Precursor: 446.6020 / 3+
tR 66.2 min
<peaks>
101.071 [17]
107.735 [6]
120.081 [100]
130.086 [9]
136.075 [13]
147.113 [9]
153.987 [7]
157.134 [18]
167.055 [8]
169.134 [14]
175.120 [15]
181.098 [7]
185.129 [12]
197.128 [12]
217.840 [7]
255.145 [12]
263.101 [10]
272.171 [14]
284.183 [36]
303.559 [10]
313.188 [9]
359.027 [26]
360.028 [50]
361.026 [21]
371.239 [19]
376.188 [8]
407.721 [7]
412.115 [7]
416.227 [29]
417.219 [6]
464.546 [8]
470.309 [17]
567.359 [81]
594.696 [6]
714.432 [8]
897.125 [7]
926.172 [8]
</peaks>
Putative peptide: ALQPTIFPVVPR
Assignment confidence: 99%
PTMs: none | Molecular formula: C64H104N16O15 | Calculated mass: 1336.7867 Da | Backbone bonds with an ion: 8 of 11 | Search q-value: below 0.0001 | Protein: Long-chain-fatty-acid--CoA ligase (ACSL1, A0AAA9TPD6) | Position in protein: 428-439 | Species: Bos taurus
Peak annotations:
m/z 101.071: imm. Q
m/z 120.081: imm. F
m/z 157.134: a2
m/z 169.134: int(PV-CO)
m/z 175.120: y1
m/z 185.129: b2
m/z 197.128: int(PV)
m/z 255.145: y2-NH3
m/z 272.171: y2
m/z 284.183: y5^2
m/z 313.188: b3
m/z 371.239: y3
m/z 470.309: y4
m/z 567.359: y5
m/z 714.432: y6

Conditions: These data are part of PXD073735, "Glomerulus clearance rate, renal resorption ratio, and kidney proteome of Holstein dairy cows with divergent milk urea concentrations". Derived from Bos taurus. Sample details: strain: German Holstein; material: kidney cortex and medulla; medium: total mixed ration, 15% crude protein. Enzyme used for proteolysis: trypsin. Acquired on Q Exactive HF.